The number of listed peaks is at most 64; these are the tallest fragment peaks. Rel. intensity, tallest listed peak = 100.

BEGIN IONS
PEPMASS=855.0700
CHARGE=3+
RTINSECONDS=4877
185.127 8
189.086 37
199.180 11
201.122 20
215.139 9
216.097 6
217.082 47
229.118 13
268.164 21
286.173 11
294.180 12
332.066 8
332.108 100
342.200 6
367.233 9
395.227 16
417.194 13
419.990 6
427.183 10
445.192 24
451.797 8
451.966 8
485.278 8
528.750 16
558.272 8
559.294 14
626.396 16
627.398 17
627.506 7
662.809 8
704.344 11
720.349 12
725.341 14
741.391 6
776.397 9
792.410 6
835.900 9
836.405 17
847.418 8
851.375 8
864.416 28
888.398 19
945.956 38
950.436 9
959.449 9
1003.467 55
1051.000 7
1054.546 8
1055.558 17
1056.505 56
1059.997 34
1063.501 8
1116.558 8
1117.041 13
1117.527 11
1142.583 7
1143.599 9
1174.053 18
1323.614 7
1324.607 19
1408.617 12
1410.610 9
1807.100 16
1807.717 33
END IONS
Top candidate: SEDLLDYGPFRDVPAYSQDTFK [very high, 99%]
Explained intensity: 64%
Bonds covered: 14 of 21
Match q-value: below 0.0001
From protein: Dolichyl-diphosphooligosaccharide--protein glycosyltransferase subunit 1 (RPN1, P04843)
Residues: 194-215
Protein's organism: Homo sapiens
Order not fixed by the main ion series: S1-E2, P9-D12, S17-D19, F21-K22
Peak assignments:
189.086,a2
201.122,int. DL-CO
216.097,int. SQ
217.082,b2
229.118,int. DL
268.164,int. VPA
294.180,y2
332.108,b3
342.200,int. DLL
395.227,y3
417.194,a4
427.183,b4-H2O
445.192,b4
528.750,y9++
558.272,b5
725.341,y6
835.900,y14++
836.405,y14++ M+1
864.416,y15++
888.398,y7
945.956,y16++
959.449,y8
1003.467,y17++
1051.000,y18-H2O++
1056.505,y9
1059.997,y18++
1116.558,y19++
1174.053,y20++
1408.617,b12

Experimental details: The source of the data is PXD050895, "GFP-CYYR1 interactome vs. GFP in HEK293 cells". The specimen is from Homo sapiens. Sample conditions: strain: HEK293; material: cell lysate; extract: GFP-Trap affinity pull-down. The enzyme used for digestion was trypsin. The instrument in this experiment was Q Exactive HF-X; ions were fragmented by HCD.